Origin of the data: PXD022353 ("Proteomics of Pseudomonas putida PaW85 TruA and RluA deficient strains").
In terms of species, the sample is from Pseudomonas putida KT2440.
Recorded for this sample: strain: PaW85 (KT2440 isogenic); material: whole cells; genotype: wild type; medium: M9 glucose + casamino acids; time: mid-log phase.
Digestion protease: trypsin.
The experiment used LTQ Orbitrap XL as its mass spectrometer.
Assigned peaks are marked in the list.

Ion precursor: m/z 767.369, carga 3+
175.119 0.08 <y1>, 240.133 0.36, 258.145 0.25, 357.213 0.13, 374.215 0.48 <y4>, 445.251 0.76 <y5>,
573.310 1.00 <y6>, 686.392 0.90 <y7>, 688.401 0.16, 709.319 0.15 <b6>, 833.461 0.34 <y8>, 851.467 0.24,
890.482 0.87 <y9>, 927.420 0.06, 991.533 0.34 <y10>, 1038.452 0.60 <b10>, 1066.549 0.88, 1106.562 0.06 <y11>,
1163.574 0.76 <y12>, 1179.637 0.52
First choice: TPFYAESGGQVGDTGFLQAGAAR
Estimated probability: 99%
Modified residues: none; Elemental formula: C101H150N28O34; Calculated monoisotopic mass: 2299.0869 Da; Matched intensity: 71%; Stretches of unproven order: T1-E6, S7-Q10, G20-A22